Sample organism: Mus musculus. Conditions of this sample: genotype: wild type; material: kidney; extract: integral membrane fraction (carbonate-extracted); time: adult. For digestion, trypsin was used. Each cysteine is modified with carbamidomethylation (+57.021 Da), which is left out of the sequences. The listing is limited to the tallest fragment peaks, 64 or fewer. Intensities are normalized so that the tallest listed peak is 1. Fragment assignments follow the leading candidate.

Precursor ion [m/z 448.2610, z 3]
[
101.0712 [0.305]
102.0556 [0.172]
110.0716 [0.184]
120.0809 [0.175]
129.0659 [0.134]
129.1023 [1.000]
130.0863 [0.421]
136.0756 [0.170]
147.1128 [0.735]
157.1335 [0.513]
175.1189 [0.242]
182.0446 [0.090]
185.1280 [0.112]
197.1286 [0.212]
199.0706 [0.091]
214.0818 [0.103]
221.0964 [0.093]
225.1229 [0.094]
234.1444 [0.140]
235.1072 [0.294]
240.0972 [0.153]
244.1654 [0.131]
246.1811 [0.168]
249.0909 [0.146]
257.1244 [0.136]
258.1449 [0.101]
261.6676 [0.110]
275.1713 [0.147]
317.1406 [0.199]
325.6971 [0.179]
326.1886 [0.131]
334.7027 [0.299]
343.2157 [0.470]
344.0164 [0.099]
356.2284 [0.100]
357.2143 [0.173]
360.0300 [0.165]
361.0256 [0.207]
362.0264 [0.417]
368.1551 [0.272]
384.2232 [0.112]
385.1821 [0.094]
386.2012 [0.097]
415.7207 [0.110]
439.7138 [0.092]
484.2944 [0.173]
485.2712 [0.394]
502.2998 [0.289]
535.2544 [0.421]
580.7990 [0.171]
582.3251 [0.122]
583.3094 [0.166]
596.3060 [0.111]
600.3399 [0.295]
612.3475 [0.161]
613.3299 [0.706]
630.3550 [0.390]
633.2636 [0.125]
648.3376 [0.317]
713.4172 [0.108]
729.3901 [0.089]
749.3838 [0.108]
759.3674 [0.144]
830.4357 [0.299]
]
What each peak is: 147.1128 y1, 246.1811 y2, 502.2998 y4, 630.3550 y5, 129.1023 b2 2+, 600.3399 b5, 713.4172 b6, 357.2143 b6 2+, 485.2712 b8 2+, 130.0863 y1-NH3, 356.2284 y3-H2O, 613.3299 y5-NH3, 582.3251 b5-H2O, 583.3094 b5-NH3, 385.1821 internal-QQQ, 101.0712 immonium Q, 102.0556 immonium E
Best match: KKVDELQQQVK
Assignment confidence: almost certain
Modifications: none
Theoretical neutral mass: 1341.7616 Da
Error: -0.3 ppm
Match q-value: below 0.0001
Measured neutral mass: 1341.761 Da
Residues whose order the peaks leave open: V3-E5